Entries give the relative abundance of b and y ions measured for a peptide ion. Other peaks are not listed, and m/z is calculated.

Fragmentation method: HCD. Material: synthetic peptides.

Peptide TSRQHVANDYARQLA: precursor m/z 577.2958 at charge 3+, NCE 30
305.66: 65 [b5(2+)]
345.19: 3 [b3]
355.19: 100 [b6(2+)]
390.71: 62 [b7(2+)]
447.73: 21 [b8(2+)]
473.25: 6 [b4]
505.24: 35 [b9(2+)]
558.34: 6 [y5]
610.31: 79 [b5]
709.37: 9 [b6]
721.40: 38 [y6]
771.40: 18 [y13(2+)]
820.92: 21 [b14(2+)]
836.43: 21 [y7]
950.47: 56 [y8]
1009.48: 6 [b9]
1021.51: 74 [y9]
1120.57: 9 [y10]

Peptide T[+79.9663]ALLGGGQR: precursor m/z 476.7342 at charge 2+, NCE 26
175.12: 2 [y1]
253.06: 5 [b2]
294.17: 2 [y6(2+)]
350.71: 5 [y7(2+)]
360.20: 3 [y3]
366.14: 21 [b3]
386.23: 2 [y8(2+)]
417.22: 10 [y4]
474.24: 75 [y5]
587.33: 100 [y6]
650.29: 4 [b7]
700.41: 13 [y7]
771.45: 9 [y8]

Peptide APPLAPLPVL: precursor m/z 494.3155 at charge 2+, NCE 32
132.10: 18 [y1]
169.10: 9 [b2]
231.17: 4 [y2]
266.15: 5 [b3]
328.22: 26 [y3]
379.23: 22 [b4]
450.27: 33 [b5]
538.36: 2 [y5]
547.32: 9 [b6]
660.41: 100 [b7]
856.53: 11 [b9]

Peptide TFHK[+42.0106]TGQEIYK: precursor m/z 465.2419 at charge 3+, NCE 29
147.11: 64 [y1]
249.12: 4 [b2]
310.18: 100 [y2]
329.17: 12 [b5(2+)]
340.68: 3 [y5(2+)]
357.68: 10 [b6(2+)]
386.18: 17 [b3]
421.71: 8 [b7(2+)]
423.26: 39 [y3]
486.23: 12 [b8(2+)]
552.30: 64 [y4]
556.29: 27 [b4]
573.30: 34 [y9(2+)]
646.84: 30 [y10(2+)]
657.34: 15 [b5]
680.36: 12 [y5]
714.36: 18 [b6]
737.38: 36 [y6]
838.43: 18 [y7]
842.42: 8 [b7]
971.46: 17 [b8]
1008.54: 17 [y8]

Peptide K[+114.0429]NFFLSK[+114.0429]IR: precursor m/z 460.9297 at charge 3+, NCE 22
175.12: 5 [y1]
265.67: 3 [y3(2+)]
288.20: 20 [y2]
309.19: 24 [y4(2+)]
326.17: 3 [b4(2+)]
357.19: 6 [b2]
365.73: 15 [y5(2+)]
382.71: 4 [b5(2+)]
426.22: 2 [b6(2+)]
439.27: 5 [y6(2+)]
504.26: 32 [b3]
512.80: 2 [y7(2+)]
530.34: 21 [y3]
547.29: 3 [b7(2+)]
569.82: 1 [y8(2+)]
617.37: 100 [y4]
651.32: 62 [b4]
730.46: 41 [y5]
764.41: 14 [b5]
851.44: 2 [b6]
877.53: 6 [y6]

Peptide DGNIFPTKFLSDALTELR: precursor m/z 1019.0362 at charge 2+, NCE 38
173.06: 13 [b2]
175.12: 16 [y1]
287.10: 100 [b3]
288.20: 25 [y2]
400.18: 16 [b4]
417.25: 4 [y3]
509.28: 2 [y9(2+)]
518.29: 6 [y4]
547.25: 2 [b5]
631.38: 3 [y5]
646.86: 5 [y11(2+)]
697.39: 2 [y12(2+)]
702.41: 61 [y6]
745.91: 4 [y13(2+)]
817.44: 12 [y7]
819.45: 5 [y14(2+)]
904.47: 31 [y8]
1017.56: 34 [y9]
1020.51: 1 [b9]
1164.63: 50 [y10]
1292.72: 14 [y11]
1393.77: 13 [y12]
1490.82: 94 [y13]
1637.89: 19 [y14]

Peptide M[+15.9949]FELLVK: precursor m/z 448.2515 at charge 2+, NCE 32
147.11: 100 [y1]
246.18: 52 [y2]
295.11: 18 [b2]
359.27: 26 [y3]
424.15: 23 [b3]
472.35: 39 [y4]
537.24: 13 [b4]
601.39: 54 [y5]
650.32: 1 [b5]
748.46: 30 [y6]

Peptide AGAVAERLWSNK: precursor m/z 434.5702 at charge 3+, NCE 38
129.07: 100 [b2]
147.11: 61 [y1]
200.10: 42 [b3]
261.16: 23 [y2]
348.19: 29 [y3]
466.75: 5 [y7(2+)]
502.27: 35 [y8(2+)]
534.27: 11 [y4]
551.80: 14 [y9(2+)]
615.83: 4 [y11(2+)]
803.45: 12 [y6]
932.49: 14 [y7]
1003.53: 50 [y8]
1102.60: 11 [y9]

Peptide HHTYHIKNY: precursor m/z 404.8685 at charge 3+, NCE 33
138.07: 6 [b2(2+)]
182.08: 39 [y1]
188.59: 3 [b3(2+)]
275.13: 100 [b2]
296.12: 15 [y2]
337.68: 9 [y5(2+)]
338.65: 36 [b5(2+)]
376.17: 24 [b3]
395.19: 6 [b6(2+)]
424.22: 24 [y3]
459.24: 9 [b7(2+)]
516.26: 10 [b8(2+)]
537.30: 10 [y4]
538.27: 4 [y8(2+)]
539.24: 43 [b4]
674.36: 9 [y5]
676.30: 34 [b5]
789.38: 10 [b6]

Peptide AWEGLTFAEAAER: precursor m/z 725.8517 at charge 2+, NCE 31
175.12: 10 [y1]
258.12: 71 [b2]
375.20: 6 [y3]
387.17: 7 [b3]
444.19: 14 [b4]
446.24: 18 [y4]
557.27: 7 [b5]
575.28: 11 [y5]
646.32: 38 [y6]
793.38: 48 [y7]
894.43: 100 [y8]
1007.52: 14 [y9]
1064.54: 77 [y10]
1193.58: 70 [y11]

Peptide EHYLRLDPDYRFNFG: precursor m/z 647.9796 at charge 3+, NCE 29
223.11: 11 [y2]
267.11: 32 [b2]
406.72: 2 [b6(2+)]
430.17: 7 [b3]
464.24: 27 [b7(2+)]
508.24: 9 [y8(2+)]
570.28: 2 [b9(2+)]
640.32: 3 [y5]
700.34: 10 [y11(2+)]
756.88: 29 [y12(2+)]
803.38: 29 [y6]
838.41: 100 [y13(2+)]
860.42: 7 [b13(2+)]
906.94: 2 [y14(2+)]
918.41: 4 [y7]
927.47: 10 [b7]
1015.46: 57 [y8]

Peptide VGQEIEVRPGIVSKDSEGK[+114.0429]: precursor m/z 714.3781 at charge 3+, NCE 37
157.10: 32 [b2]
261.16: 100 [y1]
285.16: 47 [b3]
318.18: 88 [y2]
414.20: 17 [b4]
447.22: 7 [y3]
534.25: 31 [y4]
649.28: 13 [y5]
656.33: 14 [b6]
693.87: 10 [y12(2+)]
743.40: 37 [y13(2+)]
777.37: 18 [y6]
807.93: 41 [y14(2+)]
928.99: 27 [y16(2+)]
963.47: 14 [y8]
993.02: 7 [y17(2+)]
1021.53: 34 [y18(2+)]
1178.65: 10 [b11]
1230.63: 26 [y11]
1485.80: 9 [y13]

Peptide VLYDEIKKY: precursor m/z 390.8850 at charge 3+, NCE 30
182.08: 29 [y1]
213.16: 20 [b2]
276.18: 7 [y4(2+)]
310.18: 53 [y2]
340.70: 4 [y5(2+)]
398.22: 26 [y6(2+)]
438.27: 51 [y3]
479.75: 100 [y7(2+)]
536.29: 37 [y8(2+)]
551.36: 24 [y4]
680.40: 33 [y5]
795.42: 98 [y6]
958.49: 22 [y7]

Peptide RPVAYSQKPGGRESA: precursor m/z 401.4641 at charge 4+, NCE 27
254.16: 29 [b2]
337.17: 8 [y7(2+)]
353.23: 56 [b3]
393.86: 6 [y11(3+)]
401.21: 36 [y8(2+)]
424.27: 69 [b4]
465.24: 5 [y9(2+)]
508.76: 53 [y10(2+)]
576.27: 7 [y6]
587.33: 7 [b5]
590.29: 33 [y11(2+)]
625.81: 8 [y12(2+)]
673.33: 100 [y7]
675.34: 5 [y13(2+)]
801.42: 10 [y8]
802.42: 4 [b7]